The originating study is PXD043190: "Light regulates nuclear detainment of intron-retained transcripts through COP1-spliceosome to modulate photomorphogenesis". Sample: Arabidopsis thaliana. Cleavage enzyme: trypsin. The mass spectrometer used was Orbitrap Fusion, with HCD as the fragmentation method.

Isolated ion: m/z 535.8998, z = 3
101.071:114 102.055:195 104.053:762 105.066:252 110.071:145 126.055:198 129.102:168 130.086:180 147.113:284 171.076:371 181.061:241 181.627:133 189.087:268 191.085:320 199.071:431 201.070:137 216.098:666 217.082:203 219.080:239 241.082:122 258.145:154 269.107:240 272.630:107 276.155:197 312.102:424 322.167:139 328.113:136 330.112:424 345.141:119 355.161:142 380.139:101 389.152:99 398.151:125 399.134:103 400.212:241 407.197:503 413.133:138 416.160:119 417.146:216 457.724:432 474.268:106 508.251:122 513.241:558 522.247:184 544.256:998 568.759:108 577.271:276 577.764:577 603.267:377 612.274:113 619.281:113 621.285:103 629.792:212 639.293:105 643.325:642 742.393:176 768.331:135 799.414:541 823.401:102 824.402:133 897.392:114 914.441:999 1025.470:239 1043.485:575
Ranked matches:
#1 ESMSQEN(deam)GVVHMEK (99%)
Modified residues: deamidation on N7
Intensity explained: 76%
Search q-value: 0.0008
Ion assignments:
* 147.113 = y1 +K
* 276.155 = y2 +E
* 407.197 = y3 +M
* 544.256 = y4 +H
* 272.630 = y4 2+
* 643.325 = y5 +V
* 322.167 = y5 2+
* 742.393 = y6 +V
* 799.414 = y7 +G
* 400.212 = y7 2+
* 914.441 = y8 +N(deam)
* 457.724 = y8 2+
* 1043.485 = y9 +E
* 522.247 = y9 2+
* 629.792 = y11 2+ +SQ
* 217.082 = b2 +ES
* 129.102 = y1-H2O
* 130.086 = y1-NH3
* 258.145 = y2-H2O
* 1025.470 = y9-H2O
* 513.241 = y9-H2O 2+
* 577.271 = y10-H2O 2+
* 577.764 = y10-NH3 2+
* 199.071 = b2-H2O
* 330.112 = b3-H2O
* 417.146 = b4-H2O
* 102.055 = a1
* 189.087 = a2
* 191.085 = int. SM-CO
* 201.070 = int. SM-H2O
* 216.098 = int. SQ
* 219.080 = int. SM
* 269.107 = int. HM
* 345.141 = int. SQE
* 380.139 = int. HME-H2O
* 398.151 = int. HME
* 101.071 = imm Q
* 104.053 = imm M
* 110.071 = imm H